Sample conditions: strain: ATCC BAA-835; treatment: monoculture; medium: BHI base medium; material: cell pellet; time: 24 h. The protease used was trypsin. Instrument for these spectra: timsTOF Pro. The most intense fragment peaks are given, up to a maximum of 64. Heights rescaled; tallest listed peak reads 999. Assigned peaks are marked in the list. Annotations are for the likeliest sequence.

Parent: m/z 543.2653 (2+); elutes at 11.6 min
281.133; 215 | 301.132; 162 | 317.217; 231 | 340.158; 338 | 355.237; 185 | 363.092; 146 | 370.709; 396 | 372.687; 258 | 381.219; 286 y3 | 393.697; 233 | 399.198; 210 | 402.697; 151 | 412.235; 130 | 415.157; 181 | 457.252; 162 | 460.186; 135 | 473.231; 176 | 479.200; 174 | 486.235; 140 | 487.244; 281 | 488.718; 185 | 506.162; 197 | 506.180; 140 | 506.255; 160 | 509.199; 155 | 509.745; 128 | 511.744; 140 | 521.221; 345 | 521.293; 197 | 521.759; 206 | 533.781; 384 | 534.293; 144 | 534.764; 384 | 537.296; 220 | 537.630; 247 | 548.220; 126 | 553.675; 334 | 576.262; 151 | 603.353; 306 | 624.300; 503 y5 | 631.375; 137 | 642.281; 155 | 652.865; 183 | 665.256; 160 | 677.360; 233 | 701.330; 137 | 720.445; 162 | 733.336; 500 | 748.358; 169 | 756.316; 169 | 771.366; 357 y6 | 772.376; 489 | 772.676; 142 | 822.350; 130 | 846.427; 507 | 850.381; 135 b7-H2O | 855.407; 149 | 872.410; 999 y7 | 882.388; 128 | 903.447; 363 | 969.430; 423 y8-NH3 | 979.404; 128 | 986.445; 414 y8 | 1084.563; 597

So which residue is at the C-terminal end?
Lysine (K)

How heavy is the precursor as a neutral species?
It comes to 1084.516 Da, via (m/z − 1.00728) × 2.

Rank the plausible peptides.
#1 VNTFDQYAK [99%]